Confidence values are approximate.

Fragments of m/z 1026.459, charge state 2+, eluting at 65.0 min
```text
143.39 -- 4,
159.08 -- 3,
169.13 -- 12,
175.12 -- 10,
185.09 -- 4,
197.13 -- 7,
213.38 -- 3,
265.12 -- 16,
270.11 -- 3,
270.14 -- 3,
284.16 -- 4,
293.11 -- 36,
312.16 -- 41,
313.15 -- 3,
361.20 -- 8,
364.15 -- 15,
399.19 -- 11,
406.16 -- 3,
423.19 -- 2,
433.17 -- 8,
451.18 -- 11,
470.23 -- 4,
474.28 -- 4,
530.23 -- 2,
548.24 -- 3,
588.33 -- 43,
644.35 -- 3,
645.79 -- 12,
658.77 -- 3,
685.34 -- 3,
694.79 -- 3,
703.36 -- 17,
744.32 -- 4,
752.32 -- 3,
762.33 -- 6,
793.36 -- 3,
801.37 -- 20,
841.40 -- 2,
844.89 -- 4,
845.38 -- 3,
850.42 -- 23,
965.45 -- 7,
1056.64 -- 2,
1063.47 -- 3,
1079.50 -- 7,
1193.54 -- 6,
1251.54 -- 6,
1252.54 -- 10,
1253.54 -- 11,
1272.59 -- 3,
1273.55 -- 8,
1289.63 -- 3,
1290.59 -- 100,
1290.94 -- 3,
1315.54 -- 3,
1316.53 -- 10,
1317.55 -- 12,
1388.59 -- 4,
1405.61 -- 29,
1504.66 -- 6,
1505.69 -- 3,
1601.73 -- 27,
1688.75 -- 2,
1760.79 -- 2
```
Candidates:
1. YEASPVDPNNDFN[+0.9840]NLWR, 95%
Chemical formula: C91H126N24O31; Calculated mass: 2050.9021 Da; Explained intensity: 82%; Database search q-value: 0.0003; Neutral mass: 2050.903 Da
Labelled peaks: y10 = 1290.59, y4 = 588.33, PVD internal = 312.16, b2 = 293.11, y11 = 1405.61, y13 = 1601.73, y6 = 850.42, y13^2 = 801.37, y5 = 703.36, a2 = 265.12, b3 = 364.15, PV-CO internal = 169.13, y10^2 = 645.79, b4 = 451.18, SPVD internal = 399.19, y1 = 175.12, y10-NH3 = 1273.55, y2 = 361.20, b4-H2O = 433.17, y7 = 965.45, y8 = 1079.50, PV internal = 197.13, y9 = 1193.54, b7 = 762.33, y3 = 474.28, y11-NH3 = 1388.59, SP internal = 185.09, y14^2 = 844.89, SPV internal = 284.16, b7-H2O = 744.32, AS internal = 159.08, b5 = 548.24, y10-H2O = 1272.59, y11-NH3^2 = 694.79, a4 = 423.19, y14 = 1688.75, b5-H2O = 530.23

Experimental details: Species: Maribacter sp. MAR_2009_72. Recorded for this sample: strain: MAR_2009_72 (DSM 29384); material: cells; medium: HaHa_100V with 0.3 g/L casamino acids; treatment: galactose; dose: 2 g/L; time: harvest at OD600 0.25. The protease used was trypsin. Mass spectrometer: Q Exactive HF. Fragmentation method: HCD.